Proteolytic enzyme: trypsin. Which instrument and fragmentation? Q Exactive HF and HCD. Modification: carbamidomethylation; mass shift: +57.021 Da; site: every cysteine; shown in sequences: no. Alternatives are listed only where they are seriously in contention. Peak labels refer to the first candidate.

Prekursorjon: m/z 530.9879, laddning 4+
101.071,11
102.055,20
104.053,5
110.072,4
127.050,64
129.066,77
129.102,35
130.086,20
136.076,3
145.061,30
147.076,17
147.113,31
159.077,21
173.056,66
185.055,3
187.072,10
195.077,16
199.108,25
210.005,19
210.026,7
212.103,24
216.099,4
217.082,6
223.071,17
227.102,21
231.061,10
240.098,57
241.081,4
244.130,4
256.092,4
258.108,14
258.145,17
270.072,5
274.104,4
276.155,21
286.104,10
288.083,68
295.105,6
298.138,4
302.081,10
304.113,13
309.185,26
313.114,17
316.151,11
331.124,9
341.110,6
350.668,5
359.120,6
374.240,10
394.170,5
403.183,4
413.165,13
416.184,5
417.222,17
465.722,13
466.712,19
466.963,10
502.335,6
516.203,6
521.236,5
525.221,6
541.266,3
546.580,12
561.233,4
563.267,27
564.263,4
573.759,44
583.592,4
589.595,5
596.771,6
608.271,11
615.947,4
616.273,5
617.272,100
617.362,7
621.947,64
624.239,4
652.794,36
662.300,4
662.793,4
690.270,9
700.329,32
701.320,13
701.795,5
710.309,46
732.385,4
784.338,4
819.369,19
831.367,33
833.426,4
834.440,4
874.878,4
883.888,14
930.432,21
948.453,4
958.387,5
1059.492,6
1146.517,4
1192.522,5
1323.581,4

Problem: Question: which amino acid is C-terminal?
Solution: Lysine (K).

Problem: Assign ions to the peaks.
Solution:
* 101.071 = imm Q
* 102.055 = a1
* 104.053 = imm M
* 129.102 = y1-H2O
* 130.086 = y1-NH3
* 147.113 = y1
* 240.098 = b2-H2O
* 241.081 = b2-NH3
* 258.108 = b2
* 298.138 = int. PEA
* 309.185 = y5++
* 374.240 = y3
* 413.165 = int. PEAD
* 417.222 = y7++
* 466.712 = y16++++
* 466.963 = y16++++ 13C
* 502.335 = y4
* 546.580 = y14+++
* 589.595 = y15+++
* 596.771 = y10++
* 617.362 = y5
* 621.947 = y16+++
* 732.385 = y6
* 819.369 = y14++
* 874.878 = y15-H2O++
* 883.888 = y15++
* 948.453 = y8
* 1059.492 = y9-H2O
* 1192.522 = y10
* 1323.581 = y11

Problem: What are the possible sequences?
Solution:
#1 EQPEADKMDEDTDDKNLK, 99%
Probable co-eluting peptide: GDDASSEVMHGTEEK (3+, m/z 531.22): b2 173.056, y2 276.155, b3 288.083, b4 359.120, y5 563.267, y6 700.329, y7 831.367, y8 930.432